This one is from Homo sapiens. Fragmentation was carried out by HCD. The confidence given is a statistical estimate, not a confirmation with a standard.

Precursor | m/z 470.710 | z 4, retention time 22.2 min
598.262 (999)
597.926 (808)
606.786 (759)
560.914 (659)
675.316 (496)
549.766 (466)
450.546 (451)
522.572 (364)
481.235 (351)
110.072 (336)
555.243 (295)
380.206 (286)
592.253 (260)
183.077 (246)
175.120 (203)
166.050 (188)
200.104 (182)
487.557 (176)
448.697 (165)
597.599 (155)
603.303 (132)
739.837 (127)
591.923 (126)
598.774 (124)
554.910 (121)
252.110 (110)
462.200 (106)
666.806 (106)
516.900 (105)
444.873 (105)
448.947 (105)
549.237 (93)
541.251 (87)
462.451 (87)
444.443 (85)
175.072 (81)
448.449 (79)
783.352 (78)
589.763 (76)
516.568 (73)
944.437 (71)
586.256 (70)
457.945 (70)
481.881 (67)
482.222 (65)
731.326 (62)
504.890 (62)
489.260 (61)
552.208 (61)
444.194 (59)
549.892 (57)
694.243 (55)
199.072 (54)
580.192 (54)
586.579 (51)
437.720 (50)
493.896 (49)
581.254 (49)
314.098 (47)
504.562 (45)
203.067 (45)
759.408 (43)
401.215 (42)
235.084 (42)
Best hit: AQDSEHNHSDRNWQR (90%)
Modified residues: none | Calculated mass: 1878.8106 Da | Share of listed intensity explained: 53% | Bonds covered: 12 of 14 | Source protein: Voltage-dependent L-type calcium channel subunit beta-3 (CACNB3, P54284) | Order not shown by the fragments: A1-Q2, W13-Q14
Fragment matches: 110.072 (imm. H) | 175.072 (int DS-CO) | 175.120 (y1) | 183.077 (b2-NH3) | 200.104 (b2) | 203.067 (int DS) | 252.110 (int HN) | 380.206 (y5²⁺) | 437.720 (y6²⁺) | 450.546 (y10³⁺) | 481.235 (y7²⁺) | 489.260 (y3) | 522.572 (y12³⁺) | 541.251 (y8-NH3²⁺) | 549.766 (y8²⁺) | 552.208 (b10-H2O²⁺) | 560.914 (y13³⁺) | 603.303 (y4) | 606.786 (y9²⁺) | 666.806 (y10-NH3²⁺) | 675.316 (y10²⁺) | 731.326 (y11-NH3²⁺) | 739.837 (y11²⁺) | 759.408 (y5) | 783.352 (y12²⁺) | 944.437 (y7-NH3)